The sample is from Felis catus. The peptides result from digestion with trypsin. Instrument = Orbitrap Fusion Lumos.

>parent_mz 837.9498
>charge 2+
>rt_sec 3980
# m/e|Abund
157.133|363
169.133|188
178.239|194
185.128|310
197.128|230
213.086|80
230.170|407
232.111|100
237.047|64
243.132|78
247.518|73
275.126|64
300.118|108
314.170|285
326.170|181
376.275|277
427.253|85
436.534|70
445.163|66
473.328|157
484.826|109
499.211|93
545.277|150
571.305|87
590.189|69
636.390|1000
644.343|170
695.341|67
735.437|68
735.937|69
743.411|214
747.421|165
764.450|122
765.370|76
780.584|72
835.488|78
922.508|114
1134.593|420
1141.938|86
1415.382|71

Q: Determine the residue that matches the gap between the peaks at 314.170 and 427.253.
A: The residue matching the gap of 113.083 is leucine or isoleucine (L/I), residue mass 113.084.

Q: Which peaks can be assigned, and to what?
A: 376.275 (y1), 636.390 (y3), 764.450 (y4), 835.488 (y5), 922.508 (y6), 1134.593 (y8), 185.128 (b2), 314.170 (b3), 427.253 (b4), 747.421 (y4-NH3), 157.133 (a2), 213.086 (int PD), 243.132 (int IE), 300.118 (int PDS), 499.211 (int PDSAQ), 230.170 (intact tag)

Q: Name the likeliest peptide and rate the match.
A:
- AIEINPDSAQPYK[+229.1629] - 99%

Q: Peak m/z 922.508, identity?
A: Peak at m/z 922.508, assigned y6: the last 6 residues (SAQPYK), charge 1+.

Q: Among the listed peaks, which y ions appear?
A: y1, y3, y4, y5, y6 and y8.

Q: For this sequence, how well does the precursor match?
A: Calculation gives m/z 837.9486, hence an error of +1.4 ppm.